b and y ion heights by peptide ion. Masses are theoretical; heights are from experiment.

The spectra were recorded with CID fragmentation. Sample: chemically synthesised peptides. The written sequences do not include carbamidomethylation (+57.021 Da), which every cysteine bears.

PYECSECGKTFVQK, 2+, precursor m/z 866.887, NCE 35
261.123 11 b(2)
275.171 12 y(2)
374.240 23 y(3)
390.166 41 b(3)
404.240 1 y(7)^2
484.255 3 y(8)^2
521.308 30 y(4)
548.776 1 y(9)^2
550.197 54 b(4)
556.213 2 b(9)^2
592.292 6 y(10)^2
606.737 5 b(10)^2
622.356 58 y(5)
637.229 11 b(5)
672.308 40 y(11)^2
680.271 13 b(11)^2
729.805 10 b(12)^2
736.829 97 y(12)^2
750.451 18 y(6)
766.271 40 b(6)
793.834 39 b(13)^2
807.472 64 y(7)
818.361 43 y(13)^2
926.302 29 b(7)
967.503 84 y(8)
983.323 12 b(8)
1096.546 36 y(9)
1111.418 58 b(9)
1183.578 69 y(10)
1212.466 21 b(10)
1343.608 61 y(11)
1359.534 44 b(11)
1458.603 100 b(12)
1472.651 28 y(12)
1586.661 15 b(13)
1635.714 3 y(13)

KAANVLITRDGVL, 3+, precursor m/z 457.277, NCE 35
132.102 2 y(1)
299.190 5 b(6)^2
355.732 3 b(7)^2
387.229 3 y(7)^2
406.255 1 b(8)^2
484.288 10 b(5)
570.330 3 b(11)^2
597.372 4 b(6)
619.864 100 b(12)^2
621.364 16 y(12)^2
660.367 4 y(6)
773.452 6 y(7)

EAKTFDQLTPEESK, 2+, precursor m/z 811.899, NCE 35
234.145 2 y(2)
329.182 5 b(3)
363.187 9 y(3)
410.695 2 b(7)^2
430.230 5 b(4)
492.230 7 y(4)
517.761 3 b(9)^2
523.754 2 y(9)^2
566.288 3 b(10)^2
577.298 7 b(5)
589.283 100 y(5)
597.288 2 y(10)^2
647.812 4 y(11)^2
690.330 49 y(6)
692.325 49 b(6)
695.330 4 b(12)^2
711.859 49 y(12)^2
738.846 22 b(13)^2
747.378 41 y(13)^2
803.415 83 y(7)
931.473 59 y(8)
933.468 12 b(8)
1034.515 36 b(9)
1046.500 25 y(9)
1131.568 2 b(10)
1193.568 26 y(10)
1260.611 9 b(11)
1294.616 37 y(11)
1389.653 9 b(12)
1476.685 4 b(13)

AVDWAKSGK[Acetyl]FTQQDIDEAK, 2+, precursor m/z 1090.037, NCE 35
347.193 5 y(3)
462.219 13 y(4)
472.219 5 b(4)
524.251 1 y(9)^2
543.256 16 b(5)
575.304 23 y(5)
671.351 5 b(6)
681.346 5 b(12)^2
682.838 4 y(11)^2
690.330 17 y(6)
711.349 1 y(12)^2
754.865 2 y(13)^2
758.383 17 b(7)
802.889 4 b(14)^2
815.405 7 b(8)
818.389 10 y(7)
818.912 36 y(14)^2
854.431 10 y(15)^2
859.431 4 b(15)^2
916.944 5 b(16)^2
946.448 13 y(8)
947.471 86 y(16)^2
981.466 5 b(17)^2
985.510 22 b(9)
1004.984 29 y(17)^2
1016.984 12 b(18)^2
1047.495 47 y(9)
1054.518 5 y(18)^2
1132.579 17 b(10)
1194.564 47 y(10)
1233.626 9 b(11)
1361.685 12 b(12)
1364.669 14 y(11)
1421.691 47 y(12)
1489.743 9 b(13)
1508.723 100 y(13)
1604.770 25 b(14)
1636.818 18 y(14)
1707.855 10 y(15)
1717.854 13 b(15)
1832.881 22 b(16)
1961.924 13 b(17)

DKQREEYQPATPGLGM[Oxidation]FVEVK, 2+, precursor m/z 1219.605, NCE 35
786.374 12 b(6)
825.417 8 y(7)
949.437 17 b(7)
1032.496 4 b(18)^2
1034.014 8 y(18)^2
1077.496 100 b(8)
1092.576 62 y(10)
1097.018 33 b(19)^2
1098.044 12 y(19)^2
1146.552 33 b(20)^2
1162.091 75 y(20)^2
1193.623 17 y(11)
1245.586 25 b(10)
1346.634 58 b(11)
1361.713 50 y(13)
1613.792 12 b(14)
1652.835 8 y(15)